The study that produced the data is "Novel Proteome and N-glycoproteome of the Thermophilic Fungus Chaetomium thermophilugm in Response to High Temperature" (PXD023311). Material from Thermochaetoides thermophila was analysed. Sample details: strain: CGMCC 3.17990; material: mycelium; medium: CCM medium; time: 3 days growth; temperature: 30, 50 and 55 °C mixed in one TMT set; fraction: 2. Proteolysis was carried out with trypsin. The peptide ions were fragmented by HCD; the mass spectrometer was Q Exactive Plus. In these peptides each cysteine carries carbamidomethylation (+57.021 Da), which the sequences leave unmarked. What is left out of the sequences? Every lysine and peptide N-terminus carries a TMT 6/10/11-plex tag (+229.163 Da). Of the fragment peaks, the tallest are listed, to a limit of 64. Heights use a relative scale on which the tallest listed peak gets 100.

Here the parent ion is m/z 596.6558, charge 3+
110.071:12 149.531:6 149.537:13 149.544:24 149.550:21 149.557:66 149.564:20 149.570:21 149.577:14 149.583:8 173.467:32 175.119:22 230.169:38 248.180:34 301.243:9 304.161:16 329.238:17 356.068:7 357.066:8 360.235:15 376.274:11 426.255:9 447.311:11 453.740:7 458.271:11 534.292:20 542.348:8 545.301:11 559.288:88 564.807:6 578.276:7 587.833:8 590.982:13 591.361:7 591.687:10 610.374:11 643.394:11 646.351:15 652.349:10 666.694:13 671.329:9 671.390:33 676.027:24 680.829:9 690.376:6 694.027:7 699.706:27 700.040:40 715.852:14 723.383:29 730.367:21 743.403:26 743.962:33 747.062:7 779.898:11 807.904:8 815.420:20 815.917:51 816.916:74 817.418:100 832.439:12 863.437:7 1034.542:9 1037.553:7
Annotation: no ion series assigned
Peptide: not identified
Precursor neutral mass: 1786.946 Da